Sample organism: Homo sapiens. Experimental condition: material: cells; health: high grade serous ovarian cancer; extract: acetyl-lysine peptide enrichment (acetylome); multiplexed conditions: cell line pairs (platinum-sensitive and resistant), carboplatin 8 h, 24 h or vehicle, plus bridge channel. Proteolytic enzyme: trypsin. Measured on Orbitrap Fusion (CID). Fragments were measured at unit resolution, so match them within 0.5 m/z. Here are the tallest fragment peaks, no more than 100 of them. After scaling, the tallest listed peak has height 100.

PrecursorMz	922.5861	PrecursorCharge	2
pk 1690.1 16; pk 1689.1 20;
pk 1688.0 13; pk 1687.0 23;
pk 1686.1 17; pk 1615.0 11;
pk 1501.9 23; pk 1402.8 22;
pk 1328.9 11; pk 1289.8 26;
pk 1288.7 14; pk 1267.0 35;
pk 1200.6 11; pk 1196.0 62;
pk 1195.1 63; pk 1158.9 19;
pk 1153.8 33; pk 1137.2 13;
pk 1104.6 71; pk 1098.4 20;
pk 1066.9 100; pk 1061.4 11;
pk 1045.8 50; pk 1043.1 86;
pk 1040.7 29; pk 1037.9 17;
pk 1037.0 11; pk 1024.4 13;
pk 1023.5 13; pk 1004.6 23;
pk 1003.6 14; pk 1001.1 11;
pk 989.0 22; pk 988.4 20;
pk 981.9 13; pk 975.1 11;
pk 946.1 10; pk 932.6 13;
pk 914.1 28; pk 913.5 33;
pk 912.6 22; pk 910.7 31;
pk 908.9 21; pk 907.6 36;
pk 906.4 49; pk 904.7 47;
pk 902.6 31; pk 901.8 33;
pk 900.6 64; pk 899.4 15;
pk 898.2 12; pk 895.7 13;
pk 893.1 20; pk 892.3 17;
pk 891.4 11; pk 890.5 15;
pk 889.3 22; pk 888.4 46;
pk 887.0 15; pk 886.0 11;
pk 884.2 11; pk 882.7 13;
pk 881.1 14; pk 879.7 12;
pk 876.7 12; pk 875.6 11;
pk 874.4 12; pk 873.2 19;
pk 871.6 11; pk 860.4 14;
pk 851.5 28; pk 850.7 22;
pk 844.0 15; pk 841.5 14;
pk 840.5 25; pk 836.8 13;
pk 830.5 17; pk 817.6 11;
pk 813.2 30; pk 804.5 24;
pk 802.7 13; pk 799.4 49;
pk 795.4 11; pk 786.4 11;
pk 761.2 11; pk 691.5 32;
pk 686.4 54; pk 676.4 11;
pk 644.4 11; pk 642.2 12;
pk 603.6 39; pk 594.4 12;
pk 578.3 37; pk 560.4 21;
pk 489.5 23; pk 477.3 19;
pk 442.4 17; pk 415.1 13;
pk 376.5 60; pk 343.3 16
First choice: [+229.1629]-GQTK[+42.0106]LLQLLTTK[+229.1629], probability 99%
Modifications: a TMT 6/10/11-plex tag on the N-terminus, acetylation on K4 and a TMT 6/10/11-plex tag on K12; Theoretical neutral mass: 1843.1548 Da; Explained intensity: 23%; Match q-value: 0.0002; Species: Homo sapiens; Residues whose order the peaks leave open: G1-Q2
Labelled peaks: y1 = 376.5 | b2 = 415.1 | y2 = 477.3 | y3-H2O = 560.4 | y3 = 578.3 | b4 = 686.4 | y4 = 691.5 | b5 = 799.4 | y5 = 804.5 | b6 = 912.6 | p-H2O++ = 913.5 | y6 = 932.6 | b7 = 1040.7 | y7 = 1045.8 | b8 = 1153.8 | y8 = 1158.9 | b9 = 1267.0 | y9 = 1328.9